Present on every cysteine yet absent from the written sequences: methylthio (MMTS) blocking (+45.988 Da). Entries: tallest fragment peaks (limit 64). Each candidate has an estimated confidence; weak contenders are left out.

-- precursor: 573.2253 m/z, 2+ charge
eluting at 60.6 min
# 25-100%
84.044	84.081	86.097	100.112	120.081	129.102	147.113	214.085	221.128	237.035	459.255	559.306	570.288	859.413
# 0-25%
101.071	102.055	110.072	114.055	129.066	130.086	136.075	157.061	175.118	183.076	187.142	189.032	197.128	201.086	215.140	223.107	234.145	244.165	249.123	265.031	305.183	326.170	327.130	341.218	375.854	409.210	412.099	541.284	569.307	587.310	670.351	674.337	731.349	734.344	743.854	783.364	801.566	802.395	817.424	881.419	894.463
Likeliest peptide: DCFM(ox)QPGGTK
Confidence in the match: almost certain, 99%
Other contenders: n/a
Modified residues: oxidation on M4
Chemical formula: C46H72N12O16S3
Calculated monoisotopic mass: 1144.4351 Da
Mass error: +0.8 ppm
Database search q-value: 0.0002
Protein match: Zinc finger CCHC domain-containing protein 17 (ZCCHC17, Q9NP64)
Position in protein: 145-154
Species: Homo sapiens
Neutral mass: 1144.436 Da
Residues the ladder does not order: D1-C2, P6-G7, G8-T9
Fragment matches:
84.044 immonium Q-NH3
84.081 immonium K-NH3
101.071 immonium Q
120.081 immonium F
129.102 y1-H2O+
130.086 y1-NH3+
147.113 y1+
221.128 y5-H2O++
237.035 a2+
265.031 b2+
305.183 y3+
412.099 b3+
459.255 y5+
569.307 y6-H2O+
570.288 y6-NH3+
587.310 y6+
670.351 y7-CH4SO+
734.344 y7+
817.424 y8-CH4SO+
881.419 y8+

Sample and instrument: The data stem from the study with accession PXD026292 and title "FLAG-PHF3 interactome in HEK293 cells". The specimen is from Homo sapiens. Recorded for this sample: strain: HEK293T; material: cells (anti-FLAG immunoprecipitate); time: 48 h after transfection; extract: glycine eluate, trypsin digest. Digested with trypsin. Run on Q Exactive, fragmented with HCD.